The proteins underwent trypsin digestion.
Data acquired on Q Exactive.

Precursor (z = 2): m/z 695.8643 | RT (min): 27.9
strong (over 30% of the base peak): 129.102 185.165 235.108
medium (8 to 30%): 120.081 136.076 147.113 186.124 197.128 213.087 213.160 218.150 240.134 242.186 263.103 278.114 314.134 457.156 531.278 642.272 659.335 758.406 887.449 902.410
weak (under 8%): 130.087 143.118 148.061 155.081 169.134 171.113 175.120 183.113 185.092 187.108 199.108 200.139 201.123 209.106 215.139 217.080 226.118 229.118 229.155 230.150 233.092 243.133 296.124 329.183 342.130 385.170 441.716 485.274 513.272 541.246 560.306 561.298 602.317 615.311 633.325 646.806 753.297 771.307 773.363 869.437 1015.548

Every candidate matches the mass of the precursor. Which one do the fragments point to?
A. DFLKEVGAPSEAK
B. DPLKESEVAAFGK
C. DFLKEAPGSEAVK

Best fit: A

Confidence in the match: confident, 99%
Peak assignments:
  129.102 y1-H2O
  235.108 a2
  531.278 y5
  263.103 b2
  120.081 immonium F
  659.335 y7
  758.406 y8
  887.449 y9
  218.150 y2
  147.113 y1
  314.134 internal PSE
  130.087 y1-NH3
  201.123 y2-NH3
  385.170 internal APSE
  226.118 internal GAP
  633.325 b5
  1015.548 y10
  296.124 internal PSE-H2O
  329.183 y3-H2O
  869.437 y9-H2O
  513.272 y5-H2O
  602.317 y6
  200.139 y2-H2O
  615.311 b5-H2O